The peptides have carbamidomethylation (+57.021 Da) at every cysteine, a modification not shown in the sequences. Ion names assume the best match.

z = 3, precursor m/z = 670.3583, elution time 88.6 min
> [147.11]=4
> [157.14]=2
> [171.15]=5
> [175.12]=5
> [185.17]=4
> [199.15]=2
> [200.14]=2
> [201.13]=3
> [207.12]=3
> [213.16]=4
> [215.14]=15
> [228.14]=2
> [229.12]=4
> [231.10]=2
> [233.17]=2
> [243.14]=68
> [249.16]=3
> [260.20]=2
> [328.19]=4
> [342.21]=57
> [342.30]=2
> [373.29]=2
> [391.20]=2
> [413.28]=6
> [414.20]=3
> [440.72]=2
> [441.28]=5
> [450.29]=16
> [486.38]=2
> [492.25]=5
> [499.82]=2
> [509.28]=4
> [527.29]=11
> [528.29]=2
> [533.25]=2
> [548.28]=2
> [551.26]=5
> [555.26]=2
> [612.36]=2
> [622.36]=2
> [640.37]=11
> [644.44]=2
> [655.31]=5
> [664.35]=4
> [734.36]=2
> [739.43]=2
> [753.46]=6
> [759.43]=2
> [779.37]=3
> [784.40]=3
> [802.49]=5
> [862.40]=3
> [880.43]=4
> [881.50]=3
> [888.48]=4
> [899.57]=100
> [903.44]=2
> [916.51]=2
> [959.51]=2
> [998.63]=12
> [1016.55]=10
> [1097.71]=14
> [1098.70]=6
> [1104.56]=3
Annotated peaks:
y1 +K	147.11
y6	759.43
y7 +E	888.48
y8 +A	959.51
y9 +G	1016.55
b5	551.26
b7 +ID	779.37
b8 +T	880.43
b5-H2O	533.25
b8-H2O	862.40
precursor-H2O 3+	664.35
Assignment: HGENIIDTLGAEVDRLEK (fairly confident, 90%)
Mods: none
Elemental formula: C85H141N25O31
Monoisotopic mass: 2008.0225 Da
Mass error: +15.2 ppm
Precursor neutral mass: 2008.053 Da
Residues whose order the peaks leave open: H1-I5, I6-D7, V13-E17

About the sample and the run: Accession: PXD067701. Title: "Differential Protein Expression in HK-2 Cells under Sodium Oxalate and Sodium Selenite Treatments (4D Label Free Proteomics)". Origin (species): Homo sapiens. Sample details: strain: HK-2; material: cells. Protein cleavage by trypsin. Instrument = Q Exactive; fragmentation = HCD.